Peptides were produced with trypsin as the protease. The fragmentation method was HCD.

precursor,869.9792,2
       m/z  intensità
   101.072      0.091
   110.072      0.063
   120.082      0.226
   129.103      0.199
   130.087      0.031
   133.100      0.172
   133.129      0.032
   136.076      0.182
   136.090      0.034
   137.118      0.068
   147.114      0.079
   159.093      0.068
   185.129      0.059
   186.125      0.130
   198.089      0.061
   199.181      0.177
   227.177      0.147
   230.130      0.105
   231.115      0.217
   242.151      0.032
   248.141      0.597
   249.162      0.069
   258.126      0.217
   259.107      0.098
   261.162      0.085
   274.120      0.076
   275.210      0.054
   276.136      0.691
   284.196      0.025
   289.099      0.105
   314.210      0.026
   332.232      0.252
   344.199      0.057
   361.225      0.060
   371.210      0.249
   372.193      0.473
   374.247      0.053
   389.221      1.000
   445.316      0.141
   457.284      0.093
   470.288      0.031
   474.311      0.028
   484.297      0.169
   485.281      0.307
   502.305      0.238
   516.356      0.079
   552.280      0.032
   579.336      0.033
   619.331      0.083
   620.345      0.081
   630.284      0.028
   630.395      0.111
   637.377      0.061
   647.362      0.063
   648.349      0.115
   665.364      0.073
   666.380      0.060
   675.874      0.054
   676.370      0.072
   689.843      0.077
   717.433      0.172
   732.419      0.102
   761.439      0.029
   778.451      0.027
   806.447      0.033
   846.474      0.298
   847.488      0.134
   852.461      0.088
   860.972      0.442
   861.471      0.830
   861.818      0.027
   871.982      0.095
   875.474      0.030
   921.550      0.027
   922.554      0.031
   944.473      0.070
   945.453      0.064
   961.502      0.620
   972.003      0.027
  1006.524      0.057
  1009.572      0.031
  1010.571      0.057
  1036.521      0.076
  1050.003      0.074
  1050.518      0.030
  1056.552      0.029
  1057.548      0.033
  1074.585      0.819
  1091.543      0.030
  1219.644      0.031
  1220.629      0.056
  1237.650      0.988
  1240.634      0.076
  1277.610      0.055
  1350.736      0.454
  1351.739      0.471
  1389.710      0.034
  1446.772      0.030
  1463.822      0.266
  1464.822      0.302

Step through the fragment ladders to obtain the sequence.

At charge 2+, a precursor m/z of 869.9792 gives a neutral mass of 1737.944 Da.

For the y series, read from the C-terminus and start from water plus a proton (19.018):
y1 147.114: +128.096 = K
y2 275.210: +128.096 = K
y3 332.232: +57.022 = G
y4 445.316: +113.084 = L/I
y5 516.356: +71.040 = A
y6 630.395: +114.039 = N
y7 717.433: +87.038 = S
y8 846.474: +129.041 = E
y9 961.502: +115.028 = D
y10 1074.585: +113.083 = L/I
y11 1237.650: +163.065 = Y
y12 1350.736: +113.086 = L/I
y13 1463.822: +113.086 = L/I
The gap from the last y ion to the whole peptide (MH+) is 275.13, which corresponds to possibly F + Q, or K + M(+15.99) (order not shown)

Reading from the N-terminal end, the b series starts at a proton (1.007):
b2 276.136: +275.129 = possibly F + Q, or K + M(+15.99) (order not shown)
b3 389.221: +113.085 = L/I
b4 502.305: +113.084 = L/I
b5 665.364: +163.059 = Y
b6 778.451: +113.087 = L/I

That gives (275.129 Da)LLYLDESNALGKK; these steps do not settle the rest. Mass does not tell L from I, so L stands for either.

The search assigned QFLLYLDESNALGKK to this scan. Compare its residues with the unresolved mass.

275.129: QF, 275.127 by calculation
The peptide's calculated mass is 1737.930 Da.

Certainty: 99%
Assigned peaks: 101.072 = a1; 120.082 = F immonium; 129.103 = y1-H2O; 130.087 = y1-NH3; 136.076 = Y immonium; 147.114 = y1; 185.129 = int(AL); 186.125 = int(GK); 199.181 = int(LL-CO); 227.177 = int(LL); 242.151 = int(ALG); 248.141 = a2; 258.126 = b2-H2O; 259.107 = b2-NH3; 261.162 = int(FL); 275.210 = y2; 276.136 = b2; 332.232 = y3; 361.225 = a3; 371.210 = b3-H2O; 372.193 = b3-NH3; 374.247 = int(FLL); 389.221 = b3; 445.316 = y4; 474.311 = a4; 484.297 = b4-H2O; 485.281 = b4-NH3; 502.305 = b4; 516.356 = y5; 619.331 = y11²⁺; 630.395 = y6; 637.377 = a5; 647.362 = b5-H2O; 648.349 = b5-NH3; 665.364 = b5; 675.874 = y12²⁺; 676.370 = y12²⁺ iso1; 717.433 = y7; 732.419 = y13²⁺; 778.451 = b6; 846.474 = y8; 860.972 = prec-H2O²⁺; 861.471 = prec-NH3²⁺; 875.474 = b7-H2O; 944.473 = y9-NH3; 961.502 = y9; 1074.585 = y10; 1091.543 = b9-H2O; 1219.644 = y11-H2O; 1220.629 = y11-NH3; 1237.650 = y11; 1277.610 = b11-NH3; 1350.736 = y12; 1351.739 = y12 iso1; 1389.710 = b12-H2O; 1463.822 = y13; 1464.822 = y13 iso1